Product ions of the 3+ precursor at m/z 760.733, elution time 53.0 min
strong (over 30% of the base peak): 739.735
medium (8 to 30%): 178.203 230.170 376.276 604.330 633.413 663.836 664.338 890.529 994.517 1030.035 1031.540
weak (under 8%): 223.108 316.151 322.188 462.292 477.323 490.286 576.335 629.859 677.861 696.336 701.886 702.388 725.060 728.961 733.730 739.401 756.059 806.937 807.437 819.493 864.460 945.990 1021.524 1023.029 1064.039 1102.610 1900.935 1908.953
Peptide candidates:
* (+229.16)-PYNPSM(+15.99)SRPDAWGVTK(+229.16): probable
Formula: C96[13C]8H160N24[15N]2O29S | Calculated monoisotopic mass: 2279.1774 Da | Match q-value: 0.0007 | Protein match: Betaine--homocysteine S-methyltransferase 1 (Bhmt, O35490) | Protein positions: 362-377 | Protein's organism: Mus musculus | Observed mass: 2279.177 Da | Order taken from the database: P1-Y2, P4-S7, P9-D10, G13-V14
Assignments: 230.170: whole tag | 376.276: y1 | 462.292: a2 | 477.323: y2 | 490.286: b2 | 576.335: a3 | 604.330: b3 | 629.859: y9^2 | 633.413: y4 | 739.401: precursor-CH4SO^3 | 819.493: y5 | 890.529: y6 | 1102.610: y8

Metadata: The sample derives from Mus musculus. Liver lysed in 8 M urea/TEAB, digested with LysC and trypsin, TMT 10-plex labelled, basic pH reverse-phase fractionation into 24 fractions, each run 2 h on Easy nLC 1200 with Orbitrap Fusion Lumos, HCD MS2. Recorded for this sample: run type: fraction series; material: liver; genotype: Hlcs floxed; time: 24 h fasted; tmt mix: eGFP-injected control and iCre-injected Hlcs liver knockout; fraction: 9. Proteolysis was carried out with trypsin. For these measurements the instrument was Orbitrap Fusion Lumos and fragmentation was done by HCD.